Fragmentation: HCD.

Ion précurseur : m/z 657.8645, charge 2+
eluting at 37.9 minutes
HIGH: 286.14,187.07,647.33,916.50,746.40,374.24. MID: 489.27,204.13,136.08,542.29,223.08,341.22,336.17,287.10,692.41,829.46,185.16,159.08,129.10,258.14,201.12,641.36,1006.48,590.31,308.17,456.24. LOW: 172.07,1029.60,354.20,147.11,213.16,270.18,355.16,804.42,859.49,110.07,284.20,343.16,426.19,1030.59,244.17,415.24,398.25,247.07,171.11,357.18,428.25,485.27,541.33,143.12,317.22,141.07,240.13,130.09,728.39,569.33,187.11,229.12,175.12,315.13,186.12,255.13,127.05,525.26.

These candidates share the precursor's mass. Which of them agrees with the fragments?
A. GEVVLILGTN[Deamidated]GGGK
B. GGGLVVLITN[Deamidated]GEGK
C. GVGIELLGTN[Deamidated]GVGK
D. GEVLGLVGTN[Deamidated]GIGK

D, which is GEVLGLVGTN[Deamidated]GIGK.

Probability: 0.99
Matched peaks: y1-H2O = 129.10 | y1-NH3 = 130.09 | int(LG-CO) = 143.12 | y1 = 147.11 | a2 = 159.08 | int(LG) = 171.11 | int(VL-CO) = 185.16 | y2-H2O = 186.12 | b2 = 187.07 | y2-NH3 = 187.11 | int(EV-CO) = 201.12 | y2 = 204.13 | int(VL) = 213.16 | int(EV) = 229.12 | a3 = 258.14 | int(VLG) = 270.18 | int(LGL) = 284.20 | b3 = 286.14 | y3 = 317.22 | int(N[Deamidated]GIG) = 343.16 | y4 = 374.24 | a5 = 428.25 | b5 = 456.24 | y5 = 489.27 | a6 = 541.33 | b6 = 569.33 | y6 = 590.31 | y7 = 647.33 | y8-H2O = 728.39 | y8 = 746.40 | y9 = 859.49 | y10 = 916.50 | y11 = 1029.60